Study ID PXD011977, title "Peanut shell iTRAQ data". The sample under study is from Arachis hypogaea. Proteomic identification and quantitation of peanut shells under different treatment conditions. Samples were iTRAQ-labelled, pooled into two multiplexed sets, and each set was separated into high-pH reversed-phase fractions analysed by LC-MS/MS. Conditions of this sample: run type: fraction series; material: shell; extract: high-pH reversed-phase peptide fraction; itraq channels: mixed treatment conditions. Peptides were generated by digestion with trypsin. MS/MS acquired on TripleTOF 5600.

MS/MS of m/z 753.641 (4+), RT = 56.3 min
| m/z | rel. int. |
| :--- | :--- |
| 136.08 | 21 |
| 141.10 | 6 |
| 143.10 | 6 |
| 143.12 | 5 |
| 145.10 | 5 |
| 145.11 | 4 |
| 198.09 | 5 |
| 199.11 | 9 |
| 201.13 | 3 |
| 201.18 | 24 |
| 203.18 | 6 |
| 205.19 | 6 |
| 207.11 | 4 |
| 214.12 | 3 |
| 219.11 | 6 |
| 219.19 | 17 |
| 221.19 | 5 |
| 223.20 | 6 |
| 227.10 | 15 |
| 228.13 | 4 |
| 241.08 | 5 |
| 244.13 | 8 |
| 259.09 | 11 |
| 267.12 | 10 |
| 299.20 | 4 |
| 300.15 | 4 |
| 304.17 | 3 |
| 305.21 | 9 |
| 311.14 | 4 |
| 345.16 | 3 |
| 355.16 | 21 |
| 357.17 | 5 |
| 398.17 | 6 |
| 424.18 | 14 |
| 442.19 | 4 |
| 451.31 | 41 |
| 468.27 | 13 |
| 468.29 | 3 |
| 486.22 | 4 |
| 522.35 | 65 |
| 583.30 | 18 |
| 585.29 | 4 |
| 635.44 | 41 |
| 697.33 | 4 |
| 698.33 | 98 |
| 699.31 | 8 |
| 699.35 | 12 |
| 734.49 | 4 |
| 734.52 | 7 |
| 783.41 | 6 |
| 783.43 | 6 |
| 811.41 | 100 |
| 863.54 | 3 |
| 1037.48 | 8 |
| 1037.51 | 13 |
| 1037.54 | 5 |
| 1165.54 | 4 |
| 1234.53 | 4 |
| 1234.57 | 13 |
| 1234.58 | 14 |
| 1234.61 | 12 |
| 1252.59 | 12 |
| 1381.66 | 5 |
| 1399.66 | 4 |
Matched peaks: 811.41 is b4; 698.33 is b3; 522.35 is y2; 451.31 is y1; 635.44 is y3; 355.16 is int PEQ; 136.08 is immonium Y; 583.30 is b2; 227.10 is int PE; 1234.58 is b8-H2O; 1037.51 is b6; 1252.59 is b8; 259.09 is int EE; 199.11 is int PE-CO; 305.21 is cleaved tag; 398.17 is int SFY; 241.08 is int EE-H2O; 1381.66 is b9-H2O; 357.17 is int GGIE; 300.15 is int GIE; 442.19 is int PEQS; 228.13 is int GGI; 1399.66 is b9; 863.54 is y5
Possible peptides:
#1 (itraq8)-YDDLPEQSFYMVGGIEEVIAK(itraq8) [firm]
Modified residues: an iTRAQ 8-plex tag on the N-terminus and an iTRAQ 8-plex tag on K21; Chemical formula: C123[13C]14H211N29[15N]2O42S; Monoisotopic mass: 3010.5459 Da; Share of listed intensity explained: 66%; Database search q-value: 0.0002